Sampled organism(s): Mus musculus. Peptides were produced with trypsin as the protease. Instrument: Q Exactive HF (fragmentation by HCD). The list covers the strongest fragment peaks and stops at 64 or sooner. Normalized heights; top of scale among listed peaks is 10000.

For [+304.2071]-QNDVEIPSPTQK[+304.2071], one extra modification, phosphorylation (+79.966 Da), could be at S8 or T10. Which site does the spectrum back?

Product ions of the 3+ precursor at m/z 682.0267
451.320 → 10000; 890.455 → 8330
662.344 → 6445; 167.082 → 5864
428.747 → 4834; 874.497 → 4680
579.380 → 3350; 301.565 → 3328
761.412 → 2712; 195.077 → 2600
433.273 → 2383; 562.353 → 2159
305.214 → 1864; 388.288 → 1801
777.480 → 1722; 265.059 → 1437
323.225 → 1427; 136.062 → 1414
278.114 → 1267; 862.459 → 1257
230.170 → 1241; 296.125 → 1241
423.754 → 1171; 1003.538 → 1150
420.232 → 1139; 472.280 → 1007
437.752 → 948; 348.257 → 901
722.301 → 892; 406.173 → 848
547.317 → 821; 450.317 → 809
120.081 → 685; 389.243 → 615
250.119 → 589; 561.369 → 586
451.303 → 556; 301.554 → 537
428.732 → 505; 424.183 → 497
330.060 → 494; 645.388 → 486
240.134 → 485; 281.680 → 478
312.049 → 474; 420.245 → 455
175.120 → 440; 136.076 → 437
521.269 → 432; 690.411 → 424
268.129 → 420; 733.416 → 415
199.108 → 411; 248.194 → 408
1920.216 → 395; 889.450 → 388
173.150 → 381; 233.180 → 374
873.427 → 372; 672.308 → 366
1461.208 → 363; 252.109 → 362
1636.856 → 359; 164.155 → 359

The modification lies on S8, hence [+304.2071]-QNDVEIPS[+79.9663]PTQK[+304.2071]. S8 accounts for y4++ at 389.243 and y4 at 777.480, which T10 cannot do.

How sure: 99%
Fragment matches: 199.108 is internal PT, 265.059 is internal PS[+79.9663], 281.680 is y2-NH3++, 305.214 is cleaved tag, 389.243 is y4++, 423.754 is y5-H3PO4++, 433.273 is b1, 451.320 is y1, 472.280 is y6-H3PO4++, 521.269 is y6++, 547.317 is b2, 561.369 is y2-H2O, 562.353 is y2-NH3, 579.380 is y2, 662.344 is b3, 733.416 is a4, 761.412 is b4, 777.480 is y4, 862.459 is a5, 873.427 is b5-NH3, 890.455 is b5, 1003.538 is b6